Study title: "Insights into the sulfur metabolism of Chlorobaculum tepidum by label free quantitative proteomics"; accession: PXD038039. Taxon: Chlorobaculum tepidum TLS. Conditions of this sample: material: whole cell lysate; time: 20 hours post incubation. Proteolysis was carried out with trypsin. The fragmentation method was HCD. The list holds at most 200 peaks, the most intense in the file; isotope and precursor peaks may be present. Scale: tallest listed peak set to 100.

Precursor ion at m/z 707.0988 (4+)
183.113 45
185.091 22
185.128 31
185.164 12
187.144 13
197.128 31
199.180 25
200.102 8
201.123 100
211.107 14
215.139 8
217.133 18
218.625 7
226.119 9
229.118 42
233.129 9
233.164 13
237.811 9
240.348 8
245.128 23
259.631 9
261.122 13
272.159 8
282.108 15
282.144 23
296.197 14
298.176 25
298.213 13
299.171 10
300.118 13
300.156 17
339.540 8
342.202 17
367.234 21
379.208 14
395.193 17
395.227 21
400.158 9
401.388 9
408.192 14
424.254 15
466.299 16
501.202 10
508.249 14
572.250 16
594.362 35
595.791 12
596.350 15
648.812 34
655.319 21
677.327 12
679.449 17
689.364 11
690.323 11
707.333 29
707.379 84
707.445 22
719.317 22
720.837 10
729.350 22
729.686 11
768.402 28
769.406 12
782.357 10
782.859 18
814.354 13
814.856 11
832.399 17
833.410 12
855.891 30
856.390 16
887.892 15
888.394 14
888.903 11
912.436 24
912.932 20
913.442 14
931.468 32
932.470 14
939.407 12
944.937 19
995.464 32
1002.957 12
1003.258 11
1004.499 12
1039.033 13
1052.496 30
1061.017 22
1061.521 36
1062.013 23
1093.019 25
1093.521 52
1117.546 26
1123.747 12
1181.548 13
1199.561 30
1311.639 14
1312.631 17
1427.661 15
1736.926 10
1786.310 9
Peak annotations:
  572.25 y4
  719.32 y5 +F
  832.40 y6 +L
  995.46 y7 +Y
  1181.55 y8 +W
  814.35 y12++
  887.89 y13++ +F
  1093.02 y17++
  229.12 b2 +EV
  300.16 b3 +A
  508.25 y4-CH4SO
  655.32 y5-CH4SO
  768.40 y6-CH4SO
  408.19 y6-NH3++
  931.47 y7-CH4SO
  1117.55 y8-CH4SO
  782.36 y12-CH4SO++
  855.89 y13-CH4SO++
  1061.02 y17-CH4SO++
  211.11 b2-H2O
  282.14 b3-H2O
  395.23 b4-H2O
  201.12 a2
  272.16 a3
  282.11 DPS-H2O internal
  298.18 PSI internal
  298.21 ALL internal
  300.12 DPS internal
  342.20 LLD internal
  769.41 y6-CH4SO isotope
  782.86 y12-CH4SO++ isotope
  814.86 y12++ isotope
  833.41 y6 isotope
  856.39 y13-CH4SO++ isotope
  888.39 y13++ isotope
  888.90 y13++ 2nd isotope
  932.47 y7-CH4SO isotope
  1061.52 y17-CH4SO++ isotope
  1093.52 y17++ isotope
Candidate: EVALLDPSIIFHDGHWYLFSYM[Oxidation]R
Confidence in the match: probable
Other contenders: none
Formula: C134H189N31O35S
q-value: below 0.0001
Source protein: Glucosamine inositolphosphorylceramide transferase 1 N-terminal domain-containing protein (CT0220, Q8KFV1)
Species: Chlorobaculum tepidum